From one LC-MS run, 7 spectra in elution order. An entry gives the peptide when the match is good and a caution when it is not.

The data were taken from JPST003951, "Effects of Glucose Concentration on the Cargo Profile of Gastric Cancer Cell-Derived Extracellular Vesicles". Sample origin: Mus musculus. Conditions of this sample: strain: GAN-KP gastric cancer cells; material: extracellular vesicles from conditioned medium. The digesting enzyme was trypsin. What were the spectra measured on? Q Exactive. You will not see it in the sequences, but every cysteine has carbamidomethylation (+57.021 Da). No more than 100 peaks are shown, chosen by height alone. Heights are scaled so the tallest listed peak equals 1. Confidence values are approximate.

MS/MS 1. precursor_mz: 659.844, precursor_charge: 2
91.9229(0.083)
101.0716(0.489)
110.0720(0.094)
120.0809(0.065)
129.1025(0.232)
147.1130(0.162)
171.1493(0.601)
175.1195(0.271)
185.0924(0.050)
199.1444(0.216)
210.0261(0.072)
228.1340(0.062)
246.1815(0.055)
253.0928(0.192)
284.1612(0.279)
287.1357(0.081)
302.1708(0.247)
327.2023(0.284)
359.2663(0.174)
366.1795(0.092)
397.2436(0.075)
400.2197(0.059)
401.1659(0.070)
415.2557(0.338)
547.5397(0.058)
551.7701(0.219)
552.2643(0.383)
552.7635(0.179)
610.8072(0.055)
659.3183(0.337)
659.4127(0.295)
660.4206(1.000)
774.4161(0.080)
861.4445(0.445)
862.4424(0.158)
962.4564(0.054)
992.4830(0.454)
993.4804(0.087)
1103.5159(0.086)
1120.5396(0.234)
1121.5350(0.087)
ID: VVQMSNEDIKR [very strong]
PTMs: none; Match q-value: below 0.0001; Measured neutral mass: 1317.673 Da
Fragment annotation: 101.07 (immonium Q), 171.15 (a2), 175.12 (y1), 199.14 (b2), 228.13 (internal-VQ), 327.20 (b3), 551.77 (y9-H2O^2), 552.26 (y9-NH3^2), 552.76 (y9-NH3^2+i), 774.42 (y6), 861.44 (y7), 862.44 (y7+i), 992.48 (y8), 993.48 (y8+i), 1103.52 (y9-NH3), 1120.54 (y9), 1121.54 (y9+i)

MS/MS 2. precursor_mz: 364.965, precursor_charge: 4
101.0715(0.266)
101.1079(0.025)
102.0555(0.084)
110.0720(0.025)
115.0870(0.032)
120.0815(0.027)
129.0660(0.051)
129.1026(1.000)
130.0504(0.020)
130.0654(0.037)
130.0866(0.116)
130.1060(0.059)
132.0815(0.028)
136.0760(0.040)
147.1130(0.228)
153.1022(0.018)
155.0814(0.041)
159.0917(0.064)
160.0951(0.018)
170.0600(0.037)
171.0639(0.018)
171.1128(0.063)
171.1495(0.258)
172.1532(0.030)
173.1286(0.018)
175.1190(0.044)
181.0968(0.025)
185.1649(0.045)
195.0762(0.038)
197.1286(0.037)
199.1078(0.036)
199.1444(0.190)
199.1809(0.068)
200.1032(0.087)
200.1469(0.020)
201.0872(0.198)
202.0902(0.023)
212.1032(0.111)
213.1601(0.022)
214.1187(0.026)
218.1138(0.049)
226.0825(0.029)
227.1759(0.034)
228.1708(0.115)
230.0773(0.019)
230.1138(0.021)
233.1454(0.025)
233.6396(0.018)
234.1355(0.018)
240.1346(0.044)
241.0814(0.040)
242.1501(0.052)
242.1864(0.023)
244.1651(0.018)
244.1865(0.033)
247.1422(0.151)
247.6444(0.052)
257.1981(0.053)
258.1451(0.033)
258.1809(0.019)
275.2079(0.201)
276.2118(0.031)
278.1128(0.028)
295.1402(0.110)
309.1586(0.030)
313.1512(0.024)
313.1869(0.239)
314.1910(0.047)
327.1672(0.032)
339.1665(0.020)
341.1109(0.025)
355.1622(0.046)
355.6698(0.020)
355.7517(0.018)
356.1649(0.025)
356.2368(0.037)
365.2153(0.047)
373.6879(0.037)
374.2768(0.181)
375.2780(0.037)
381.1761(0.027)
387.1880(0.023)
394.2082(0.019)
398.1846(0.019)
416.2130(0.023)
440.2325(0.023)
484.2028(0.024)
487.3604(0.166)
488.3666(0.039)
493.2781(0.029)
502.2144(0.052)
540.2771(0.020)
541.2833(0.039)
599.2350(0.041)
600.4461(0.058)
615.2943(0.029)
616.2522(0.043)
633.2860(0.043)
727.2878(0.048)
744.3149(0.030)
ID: IKEEDNQLIVKK [very strong]
PTMs: none; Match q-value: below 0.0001; Measured neutral mass: 1455.831 Da
Fragment annotation: 101.07 (immonium Q), 101.11 (immonium K), 102.06 (immonium E), 129.10 (y1-H2O), 130.09 (y1-NH3), 147.11 (y1), 242.19 (b2), 244.19 (y4^2), 257.20 (y2-H2O), 258.18 (y2-NH3), 275.21 (y2), 276.21 (y2+i), 374.28 (y3), 375.28 (y3+i), 487.36 (y4), 488.37 (y4+i), 600.45 (y5), 615.29 (b5)

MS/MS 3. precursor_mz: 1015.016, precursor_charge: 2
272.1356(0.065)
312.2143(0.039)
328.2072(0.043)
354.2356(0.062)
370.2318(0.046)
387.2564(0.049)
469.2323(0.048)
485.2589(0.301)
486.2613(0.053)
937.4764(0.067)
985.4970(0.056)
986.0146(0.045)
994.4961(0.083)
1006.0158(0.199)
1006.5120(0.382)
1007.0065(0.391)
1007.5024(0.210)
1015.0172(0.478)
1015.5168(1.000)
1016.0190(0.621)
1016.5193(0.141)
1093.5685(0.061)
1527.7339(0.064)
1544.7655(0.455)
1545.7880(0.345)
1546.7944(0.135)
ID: GRRDPPAADSTSSQAFPLR [weak]
Measured neutral mass: 2028.017 Da
Fragment annotation: 272.14 (internal-RD), 370.23 (b3), 485.26 (b4), 486.26 (b4+i), 1006.02 (precursor-H2O^2), 1006.51 (precursor-NH3^2), 1007.01 (precursor-NH3^2+i), 1007.50 (precursor-NH3^2+2i), 1015.02 (precursor^2), 1015.52 (precursor^2+i), 1016.02 (precursor^2+2i), 1016.52 (precursor^2+3i), 1093.57 (y10), 1527.73 (y15-NH3), 1544.77 (y15)

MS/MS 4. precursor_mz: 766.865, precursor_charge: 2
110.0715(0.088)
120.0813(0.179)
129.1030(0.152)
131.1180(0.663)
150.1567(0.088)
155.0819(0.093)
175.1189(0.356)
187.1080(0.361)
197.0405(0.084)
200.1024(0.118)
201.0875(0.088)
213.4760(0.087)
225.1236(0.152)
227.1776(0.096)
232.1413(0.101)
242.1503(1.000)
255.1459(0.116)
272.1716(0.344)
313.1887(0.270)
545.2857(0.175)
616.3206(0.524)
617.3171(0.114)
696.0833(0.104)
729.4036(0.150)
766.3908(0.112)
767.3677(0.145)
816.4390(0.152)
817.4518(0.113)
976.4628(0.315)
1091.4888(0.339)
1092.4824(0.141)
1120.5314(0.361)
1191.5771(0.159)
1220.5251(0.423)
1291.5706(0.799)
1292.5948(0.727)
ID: LQAEDCSIACLPR [very strong]
PTMs: only the fixed ones; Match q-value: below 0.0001; Measured neutral mass: 1531.715 Da
Fragment annotation: 175.12 (y1), 200.10 (internal-QA), 201.09 (internal-AE), 225.12 (b2-NH3), 242.15 (b2), 255.15 (y2-NH3), 272.17 (y2), 313.19 (b3), 545.29 (y4), 616.32 (y5), 729.40 (y6), 816.44 (y7), 976.46 (y8), 1091.49 (y9), 1092.48 (y9+i), 1220.53 (y10), 1291.57 (y11)

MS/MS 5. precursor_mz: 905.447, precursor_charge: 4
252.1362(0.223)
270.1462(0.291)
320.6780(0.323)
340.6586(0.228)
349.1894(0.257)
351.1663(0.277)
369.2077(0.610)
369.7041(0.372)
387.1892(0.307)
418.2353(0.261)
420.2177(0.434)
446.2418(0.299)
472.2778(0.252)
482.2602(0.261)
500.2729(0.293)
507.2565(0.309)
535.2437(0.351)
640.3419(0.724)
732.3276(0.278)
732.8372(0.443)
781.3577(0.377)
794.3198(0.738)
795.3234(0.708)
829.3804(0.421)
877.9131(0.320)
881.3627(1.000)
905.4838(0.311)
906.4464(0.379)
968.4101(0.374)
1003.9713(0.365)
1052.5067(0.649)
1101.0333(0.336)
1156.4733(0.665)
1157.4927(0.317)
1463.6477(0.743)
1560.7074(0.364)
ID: ELSGLPSGPSVGSGPPPPPPGPPPPPISTSSGSDDSASR [strong]
PTMs: none; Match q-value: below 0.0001; Measured neutral mass: 3617.759 Da
Fragment annotation: 387.19 (b4), 420.22 (y4), 472.28 (a5), 482.26 (b5-H2O), 500.27 (b5), 535.24 (y5), 732.33 (y15^2), 794.32 (y8), 795.32 (y8+i), 829.38 (y17^2), 877.91 (y18^2), 881.36 (y9), 968.41 (y10), 1156.47 (y12), 1463.65 (y15), 1560.71 (y16)

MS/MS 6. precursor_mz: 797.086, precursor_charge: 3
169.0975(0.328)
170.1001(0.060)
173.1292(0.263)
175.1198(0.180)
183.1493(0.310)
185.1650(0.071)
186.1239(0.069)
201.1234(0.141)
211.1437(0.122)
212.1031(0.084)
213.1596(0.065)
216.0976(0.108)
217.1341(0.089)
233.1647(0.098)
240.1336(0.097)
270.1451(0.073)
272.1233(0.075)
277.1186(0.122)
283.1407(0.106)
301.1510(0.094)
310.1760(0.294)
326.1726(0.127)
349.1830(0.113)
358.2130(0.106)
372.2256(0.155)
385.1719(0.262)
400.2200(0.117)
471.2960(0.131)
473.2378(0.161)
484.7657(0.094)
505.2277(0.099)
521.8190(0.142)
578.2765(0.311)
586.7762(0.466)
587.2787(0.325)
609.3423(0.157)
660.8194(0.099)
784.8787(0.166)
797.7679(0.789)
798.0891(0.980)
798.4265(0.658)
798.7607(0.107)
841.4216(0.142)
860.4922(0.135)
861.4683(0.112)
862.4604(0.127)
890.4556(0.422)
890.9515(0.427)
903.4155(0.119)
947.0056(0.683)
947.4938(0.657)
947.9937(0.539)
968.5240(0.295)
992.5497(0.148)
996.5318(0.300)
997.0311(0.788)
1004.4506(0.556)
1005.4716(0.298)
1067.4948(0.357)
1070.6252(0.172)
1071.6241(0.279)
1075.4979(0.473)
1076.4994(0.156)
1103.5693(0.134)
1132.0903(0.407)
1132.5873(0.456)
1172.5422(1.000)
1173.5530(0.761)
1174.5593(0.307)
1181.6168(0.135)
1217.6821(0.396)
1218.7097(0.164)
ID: KKVLFEDPLFPATDDSLYYK [strong]
PTMs: none; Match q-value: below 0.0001; Measured neutral mass: 2388.236 Da
Fragment annotation: 270.15 (internal-PAT), 310.18 (y2), 326.17 (internal-DPL), 358.21 (internal-PLF), 385.17 (internal-PATD), 473.24 (y3), 505.23 (internal-LFED), 586.78 (y10^2), 587.28 (y10^2+i), 609.34 (b10^2), 860.49 (b7), 903.42 (y7), 1004.45 (y8), 1070.63 (b9), 1075.50 (y9), 1076.50 (y9+i), 1172.54 (y10), 1173.55 (y10+i), 1174.56 (y10+2i), 1217.68 (b10)

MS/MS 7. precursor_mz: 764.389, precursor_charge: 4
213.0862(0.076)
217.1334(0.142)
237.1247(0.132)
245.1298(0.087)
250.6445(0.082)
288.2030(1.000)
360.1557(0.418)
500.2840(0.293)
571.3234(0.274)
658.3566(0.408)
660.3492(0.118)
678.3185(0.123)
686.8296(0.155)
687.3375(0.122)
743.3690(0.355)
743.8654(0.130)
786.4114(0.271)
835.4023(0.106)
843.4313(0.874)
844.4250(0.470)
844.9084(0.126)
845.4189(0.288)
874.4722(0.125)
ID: YTPFDPTSEGQRASVIMAFIGQSAPDIR [weak]
Measured neutral mass: 3053.527 Da
Fragment annotation: 213.09 (internal-DP), 217.13 (internal-PF-CO), 237.12 (a2), 245.13 (internal-PF), 250.64 (y4^2), 288.20 (y2), 360.16 (internal-PFD), 500.28 (y4), 571.32 (y5), 658.36 (y6), 786.41 (y7), 843.43 (y8)